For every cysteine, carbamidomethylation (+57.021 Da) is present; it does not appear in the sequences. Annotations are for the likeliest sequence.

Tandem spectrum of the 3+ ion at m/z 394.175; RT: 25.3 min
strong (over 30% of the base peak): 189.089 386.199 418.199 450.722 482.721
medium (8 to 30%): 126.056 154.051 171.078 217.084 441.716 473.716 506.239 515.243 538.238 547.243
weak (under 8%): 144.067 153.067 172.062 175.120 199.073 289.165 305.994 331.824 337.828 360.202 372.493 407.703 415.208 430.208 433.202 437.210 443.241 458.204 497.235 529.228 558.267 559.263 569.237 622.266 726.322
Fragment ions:
450.722	y8-CH4SO²⁺
482.721	y8²⁺
189.089	a2
418.199	y7²⁺
386.199	y7-CH4SO²⁺
217.084	b2
515.243	y9-CH4SO²⁺
473.716	y8-H2O²⁺
547.243	y9²⁺
538.238	y9-H2O²⁺
175.120	y1
443.241	y4-CH4SO
360.202	y3
458.204	internal-EGRD
558.267	y5-CH4SO
289.165	y2
199.073	b2-H2O
622.266	y5
Best match: SEEGRDM(+15.99)ANR, 0.99
Modifications: oxidation on M7
Elemental formula: C43H73N17O20S
Theoretical neutral mass: 1179.4938 Da
Intensity explained: 76%
Precursor neutral mass: 1179.503 Da
Residues the ladder does not order: G4-R5, D6-M7

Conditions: The sample was obtained from Homo sapiens. Proteins were proteolysed with trypsin. For these spectra the fragmentation method was HCD.